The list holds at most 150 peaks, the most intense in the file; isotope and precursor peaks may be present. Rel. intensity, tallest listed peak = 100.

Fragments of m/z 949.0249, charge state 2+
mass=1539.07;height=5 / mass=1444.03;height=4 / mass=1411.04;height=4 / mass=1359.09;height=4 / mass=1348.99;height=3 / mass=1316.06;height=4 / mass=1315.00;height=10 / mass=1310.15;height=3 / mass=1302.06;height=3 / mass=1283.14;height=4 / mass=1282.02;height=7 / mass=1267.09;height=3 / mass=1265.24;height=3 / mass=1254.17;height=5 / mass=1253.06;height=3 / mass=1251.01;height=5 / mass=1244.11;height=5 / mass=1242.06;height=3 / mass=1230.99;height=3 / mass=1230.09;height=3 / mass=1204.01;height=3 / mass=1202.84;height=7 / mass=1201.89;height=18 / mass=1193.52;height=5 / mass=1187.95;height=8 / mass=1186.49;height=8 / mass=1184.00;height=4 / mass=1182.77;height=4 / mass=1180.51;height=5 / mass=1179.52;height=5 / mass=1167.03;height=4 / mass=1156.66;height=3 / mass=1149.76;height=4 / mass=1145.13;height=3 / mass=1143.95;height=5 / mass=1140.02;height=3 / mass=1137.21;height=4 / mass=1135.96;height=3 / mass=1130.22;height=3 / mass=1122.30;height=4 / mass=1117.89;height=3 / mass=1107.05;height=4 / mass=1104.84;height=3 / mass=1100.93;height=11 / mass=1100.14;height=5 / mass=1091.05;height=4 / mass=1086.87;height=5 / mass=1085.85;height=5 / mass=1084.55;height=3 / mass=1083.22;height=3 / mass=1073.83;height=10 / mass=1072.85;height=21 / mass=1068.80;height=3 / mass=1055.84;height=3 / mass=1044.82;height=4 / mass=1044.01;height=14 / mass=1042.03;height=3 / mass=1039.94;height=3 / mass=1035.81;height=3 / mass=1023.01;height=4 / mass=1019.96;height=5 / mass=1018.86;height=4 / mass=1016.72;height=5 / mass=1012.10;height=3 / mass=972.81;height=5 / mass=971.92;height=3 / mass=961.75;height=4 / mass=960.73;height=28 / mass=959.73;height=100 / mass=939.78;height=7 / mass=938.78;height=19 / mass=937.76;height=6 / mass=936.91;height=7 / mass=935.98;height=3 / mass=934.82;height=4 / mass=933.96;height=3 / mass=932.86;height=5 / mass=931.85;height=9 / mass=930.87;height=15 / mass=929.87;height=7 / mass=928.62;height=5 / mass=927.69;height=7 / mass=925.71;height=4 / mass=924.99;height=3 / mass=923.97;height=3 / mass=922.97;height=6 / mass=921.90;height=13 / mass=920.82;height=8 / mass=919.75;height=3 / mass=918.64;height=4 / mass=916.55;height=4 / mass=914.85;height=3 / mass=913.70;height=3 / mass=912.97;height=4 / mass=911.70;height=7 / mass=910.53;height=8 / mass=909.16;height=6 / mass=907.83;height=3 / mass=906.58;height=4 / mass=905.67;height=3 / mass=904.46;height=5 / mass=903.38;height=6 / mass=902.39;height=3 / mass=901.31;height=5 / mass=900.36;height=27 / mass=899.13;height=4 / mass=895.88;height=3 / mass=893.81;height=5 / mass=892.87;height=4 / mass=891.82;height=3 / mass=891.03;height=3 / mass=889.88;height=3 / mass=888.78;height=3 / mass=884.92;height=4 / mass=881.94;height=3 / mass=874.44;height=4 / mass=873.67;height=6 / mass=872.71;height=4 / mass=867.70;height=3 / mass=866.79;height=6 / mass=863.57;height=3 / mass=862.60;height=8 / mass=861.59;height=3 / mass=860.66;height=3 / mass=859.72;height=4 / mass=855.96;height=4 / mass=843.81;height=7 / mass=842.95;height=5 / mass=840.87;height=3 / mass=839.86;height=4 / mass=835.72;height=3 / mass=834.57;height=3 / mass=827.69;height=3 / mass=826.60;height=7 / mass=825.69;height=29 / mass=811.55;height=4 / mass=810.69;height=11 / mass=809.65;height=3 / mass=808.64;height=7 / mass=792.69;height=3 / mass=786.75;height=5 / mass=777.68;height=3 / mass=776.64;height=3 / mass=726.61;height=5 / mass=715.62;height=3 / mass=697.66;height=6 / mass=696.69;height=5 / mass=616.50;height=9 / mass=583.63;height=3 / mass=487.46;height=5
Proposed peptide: IVLQELEIPFVEQPSR, probability 99%
Mods: none; Elemental formula: C87H141N21O26; Theoretical neutral mass: 1896.0357 Da; Mass error: -0.2 ppm; Cleavages seen: 10 of 15; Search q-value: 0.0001
Explained peaks: 487.46 y4 | 616.50 y5 | 715.62 y6 | 862.60 y7 | 959.73 y8 | 1072.85 y9 | 1201.89 y10 | 1315.00 y11 | 1444.03 y12 | 583.63 b5 | 696.69 b6 | 825.69 b7 | 938.78 b8 | 1035.81 b9 | 1282.02 b11 | 1411.04 b12 | 1539.07 b13 | 808.64 b7-NH3 | 809.65 b7-NH3 isotope | 826.60 b7 isotope | 863.57 y7 isotope | 939.78 b8 isotope | 960.73 y8 isotope | 1073.83 y9 isotope | 1202.84 y10 isotope | 1283.14 b11 isotope | 1316.06 y11 isotope

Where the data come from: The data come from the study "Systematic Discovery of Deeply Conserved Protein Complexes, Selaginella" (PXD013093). This sample is of Selaginella moellendorffii origin. Conditions of this sample: run type: fraction series; material: green tissue; extract: native protein extract, size exclusion chromatography; fraction: SEC fraction 20. Enzyme used for proteolysis: trypsin. The data come from Orbitrap Fusion Lumos. MS2 resolution: low (0.5 m/z tolerance).